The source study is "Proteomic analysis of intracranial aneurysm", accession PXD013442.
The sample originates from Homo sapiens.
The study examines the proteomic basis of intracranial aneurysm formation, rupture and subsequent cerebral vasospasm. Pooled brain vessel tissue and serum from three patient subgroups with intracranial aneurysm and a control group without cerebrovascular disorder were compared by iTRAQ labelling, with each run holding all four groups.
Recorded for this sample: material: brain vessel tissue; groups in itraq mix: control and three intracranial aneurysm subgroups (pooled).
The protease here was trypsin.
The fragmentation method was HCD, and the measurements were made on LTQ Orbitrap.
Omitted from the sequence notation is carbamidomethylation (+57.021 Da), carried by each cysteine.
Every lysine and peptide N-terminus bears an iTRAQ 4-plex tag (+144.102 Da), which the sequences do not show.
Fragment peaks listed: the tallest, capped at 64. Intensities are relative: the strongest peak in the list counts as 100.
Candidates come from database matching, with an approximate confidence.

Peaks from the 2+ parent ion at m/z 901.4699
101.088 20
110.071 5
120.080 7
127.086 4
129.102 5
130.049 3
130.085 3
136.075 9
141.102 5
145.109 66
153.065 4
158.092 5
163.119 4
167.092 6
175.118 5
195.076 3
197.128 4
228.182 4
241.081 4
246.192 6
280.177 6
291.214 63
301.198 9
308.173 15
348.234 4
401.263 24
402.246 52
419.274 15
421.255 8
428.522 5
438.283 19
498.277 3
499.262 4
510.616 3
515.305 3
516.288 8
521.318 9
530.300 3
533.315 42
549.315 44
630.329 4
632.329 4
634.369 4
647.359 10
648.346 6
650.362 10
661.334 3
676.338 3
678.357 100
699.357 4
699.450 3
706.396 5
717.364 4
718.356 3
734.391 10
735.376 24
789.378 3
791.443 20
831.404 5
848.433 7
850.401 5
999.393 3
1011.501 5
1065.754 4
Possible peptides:
#1 YLQEIYNSNNQK, high
PTMs: only the fixed ones | Calculated monoisotopic mass: 1800.9250 Da | Intensity explained: 71% | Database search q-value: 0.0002 | Organism: Homo sapiens | Stretches of unproven order: none
Ions assigned:
m/z 136.075: imm. Y
m/z 145.109: intact tag
m/z 280.177: a1
m/z 291.214: y1
m/z 308.173: b1
m/z 401.263: y2-18
m/z 402.246: y2-17
m/z 419.274: y2
m/z 421.255: b2
m/z 515.305: y3-18
m/z 516.288: y3-17
m/z 521.318: a3
m/z 533.315: y3
m/z 549.315: b3
m/z 630.329: y4-17
m/z 647.359: y4
m/z 650.362: a4
m/z 661.334: b4-17
m/z 678.357: b4
m/z 717.364: y5-17
m/z 734.391: y5
m/z 791.443: b5
m/z 831.404: y6-17
m/z 848.433: y6
m/z 1011.501: y7